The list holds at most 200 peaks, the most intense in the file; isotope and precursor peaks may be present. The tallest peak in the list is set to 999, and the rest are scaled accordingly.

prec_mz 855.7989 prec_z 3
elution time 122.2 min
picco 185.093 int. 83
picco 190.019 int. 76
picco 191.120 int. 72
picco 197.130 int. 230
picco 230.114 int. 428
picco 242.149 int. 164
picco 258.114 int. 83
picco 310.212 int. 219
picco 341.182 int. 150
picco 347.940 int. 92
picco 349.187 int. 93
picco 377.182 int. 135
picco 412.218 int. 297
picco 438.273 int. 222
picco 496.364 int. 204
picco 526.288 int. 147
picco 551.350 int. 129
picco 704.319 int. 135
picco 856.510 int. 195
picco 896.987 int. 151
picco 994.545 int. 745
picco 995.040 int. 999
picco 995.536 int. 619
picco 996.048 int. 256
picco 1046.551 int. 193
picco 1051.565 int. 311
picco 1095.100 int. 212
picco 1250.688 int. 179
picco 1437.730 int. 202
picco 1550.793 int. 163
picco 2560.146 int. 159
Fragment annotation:
704.319 y6
1046.551 y9
1437.730 y12
1550.793 y13
994.545 y17^2
230.114 b3
377.182 b4
349.187 a4
310.212 internal IPV
438.273 internal PVIQ
995.040 y17^2+i
995.536 y17^2+2i
Peptide candidates:
* TGAFSIPVIQIVYETLKDQQEGK via the M+1 peak [50%]
* TGAFSIPVIQ[+0.9840]IVYETLKDQQEGK [35%]
The 1 Da shift has two readings: isotope or deamidation.
From protein: ATP-dependent RNA helicase DDX1 (Ddx1, Q91VR5)
Residues: 53-75
Species: Mus musculus

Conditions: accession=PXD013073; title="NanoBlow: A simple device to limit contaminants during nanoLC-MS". The sample was sourced from Mus musculus. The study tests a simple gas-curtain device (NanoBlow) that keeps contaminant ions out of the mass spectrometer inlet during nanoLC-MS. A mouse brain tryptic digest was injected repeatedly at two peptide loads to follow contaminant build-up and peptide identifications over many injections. Sample details: material: brain tryptic digest; dose: 100 ng peptide injected. Enzyme used for proteolysis: trypsin. Instrument: Q Exactive, HCD.